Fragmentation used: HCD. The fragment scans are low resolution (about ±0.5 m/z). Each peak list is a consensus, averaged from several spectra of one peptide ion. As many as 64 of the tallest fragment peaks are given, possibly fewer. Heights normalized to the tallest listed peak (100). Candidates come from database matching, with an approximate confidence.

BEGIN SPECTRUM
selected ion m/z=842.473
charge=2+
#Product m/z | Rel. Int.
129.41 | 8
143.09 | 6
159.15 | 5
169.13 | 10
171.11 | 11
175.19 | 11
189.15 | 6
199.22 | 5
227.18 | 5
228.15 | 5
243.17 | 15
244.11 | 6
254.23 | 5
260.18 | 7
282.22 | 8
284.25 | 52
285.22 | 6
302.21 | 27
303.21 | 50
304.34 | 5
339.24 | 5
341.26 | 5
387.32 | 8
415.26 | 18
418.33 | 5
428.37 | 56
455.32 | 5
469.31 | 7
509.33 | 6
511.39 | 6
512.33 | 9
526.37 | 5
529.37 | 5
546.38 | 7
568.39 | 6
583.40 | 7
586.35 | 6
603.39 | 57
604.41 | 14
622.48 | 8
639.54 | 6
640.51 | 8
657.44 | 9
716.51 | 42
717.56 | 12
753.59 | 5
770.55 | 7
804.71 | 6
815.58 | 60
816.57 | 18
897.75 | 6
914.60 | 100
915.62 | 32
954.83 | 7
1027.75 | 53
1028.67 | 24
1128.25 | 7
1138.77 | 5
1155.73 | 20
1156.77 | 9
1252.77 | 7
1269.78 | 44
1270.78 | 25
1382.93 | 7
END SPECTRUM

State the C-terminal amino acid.
Arginine, R.

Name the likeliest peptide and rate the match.
STLINQIVVIGQDQR 99%

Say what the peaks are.
* 171.11 = b2-H2O
* 175.19 = y1
* 189.15 = b2
* 284.25 = b3-H2O
* 302.21 = b3
* 303.21 = y2
* 387.32 = a4
* 415.26 = b4
* 418.33 = y3
* 511.39 = b5-H2O
* 512.33 = b5-NH3
* 529.37 = b5
* 546.38 = y4
* 586.35 = y5-NH3
* 603.39 = y5
* 604.41 = y5 M+1
* 639.54 = b6-H2O
* 640.51 = b6-NH3
* 657.44 = b6
* 716.51 = y6
* 717.56 = y6 M+1
* 753.59 = b7-NH3
* 770.55 = b7
* 815.58 = y7
* 816.57 = y7 M+1
* 914.60 = y8
* 915.62 = y8 M+1
* 1027.75 = y9
* 1028.67 = y9 M+1
* 1138.77 = b11
* 1155.73 = y10
* 1156.77 = y10 M+1
* 1252.77 = y11-NH3
* 1269.78 = y11
* 1270.78 = y11 M+1
* 1382.93 = y12